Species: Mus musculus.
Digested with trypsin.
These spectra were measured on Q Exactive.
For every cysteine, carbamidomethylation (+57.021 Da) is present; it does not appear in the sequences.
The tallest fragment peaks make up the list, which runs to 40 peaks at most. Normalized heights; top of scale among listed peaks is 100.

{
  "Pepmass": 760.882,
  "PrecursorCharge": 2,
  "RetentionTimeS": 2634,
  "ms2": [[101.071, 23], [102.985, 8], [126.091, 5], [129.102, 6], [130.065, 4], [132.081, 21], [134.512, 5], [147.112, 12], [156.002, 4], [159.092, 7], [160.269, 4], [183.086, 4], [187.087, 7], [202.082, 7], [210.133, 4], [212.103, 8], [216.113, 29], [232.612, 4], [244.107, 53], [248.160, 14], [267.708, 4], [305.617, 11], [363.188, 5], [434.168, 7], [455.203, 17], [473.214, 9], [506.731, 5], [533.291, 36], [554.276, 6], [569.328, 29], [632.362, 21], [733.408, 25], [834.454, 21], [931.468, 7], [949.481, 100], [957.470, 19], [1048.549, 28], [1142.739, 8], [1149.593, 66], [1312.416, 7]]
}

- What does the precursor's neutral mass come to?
  The m/z less the proton mass (1.00728), all multiplied by 2, is 1519.749 Da.

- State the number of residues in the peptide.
  Residue count: 13.

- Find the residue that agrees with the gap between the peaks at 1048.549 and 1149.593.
  Gap of 101.044 observed, consistent with residue mass 101.048 for threonine (T).

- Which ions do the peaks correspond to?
  y8	949.481
y10	1149.593
b2	244.107
y4	533.291
a2	216.113
y9	1048.549
y6	733.408
imm Q	101.071
y7	834.454
y5	632.362
b4-18	455.203
y2	248.160
y1	147.112
b4	473.214
y8-18	931.468
imm W	159.092
b5-18	554.276
y1-18	129.102
imm K(ac)-17	126.091
y3	363.188

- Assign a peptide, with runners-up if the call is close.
  - GWQTVDTTVK[Acetyl]DTK | 0.99

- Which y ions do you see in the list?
  y1, y2, y3, y4, y5, y6, y7, y8, y9 and y10.

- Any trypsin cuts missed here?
  Zero.

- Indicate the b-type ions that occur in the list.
  b2 and b4.

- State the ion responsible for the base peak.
  The peak at m/z 949.481 is y8: the last 8 residues (DTTVKDTK), charge 1+.